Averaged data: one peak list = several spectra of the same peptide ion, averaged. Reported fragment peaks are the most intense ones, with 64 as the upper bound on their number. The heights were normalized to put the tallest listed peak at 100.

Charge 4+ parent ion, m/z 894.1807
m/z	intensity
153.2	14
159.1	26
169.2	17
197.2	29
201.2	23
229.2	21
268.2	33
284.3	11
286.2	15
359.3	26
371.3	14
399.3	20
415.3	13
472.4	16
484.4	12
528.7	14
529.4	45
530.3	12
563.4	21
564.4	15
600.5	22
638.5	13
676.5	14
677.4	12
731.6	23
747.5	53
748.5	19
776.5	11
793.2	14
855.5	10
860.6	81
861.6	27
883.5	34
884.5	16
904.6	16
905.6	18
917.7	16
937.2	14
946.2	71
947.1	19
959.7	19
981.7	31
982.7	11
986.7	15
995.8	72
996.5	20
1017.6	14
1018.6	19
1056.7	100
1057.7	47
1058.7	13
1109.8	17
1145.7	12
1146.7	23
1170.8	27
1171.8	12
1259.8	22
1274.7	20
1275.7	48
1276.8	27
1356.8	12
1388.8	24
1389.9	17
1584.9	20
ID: YSDGHWHPPVVADEQDGVPMWNPVLFQLPSR (confidence 0.99)
Modified residues: none
Elemental formula: C164H233N43O46S
Theoretical neutral mass: 3572.6936 Da
Cleavages seen: 15 of 30
Peak assignments: y9 1056.7; y7 860.6; b18++ 995.8; b17++ 946.2; y6 747.5; b11 1275.7; y9 isotope 1057.7; b7 883.5; y7 isotope 861.6; b11 isotope 1276.8; y10 1170.8; Imm-W 159.1; y3 359.3; b13++ 731.6; b22++ 1259.8; y5 600.5; y13 1584.9; y8 959.7; y6 isotope 748.5; b24+++ 905.6; b20++ 1109.8; b7 isotope 884.5; b16++ 917.7; y4 472.4; y13++ 793.2; b11++ 638.5; y10 isotope 1171.8; y11 1356.8; a7 855.5

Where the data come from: This sample is of Zea mays origin. Method used for fragmentation: HCD. Expect fragment mass errors of up to 0.5 m/z.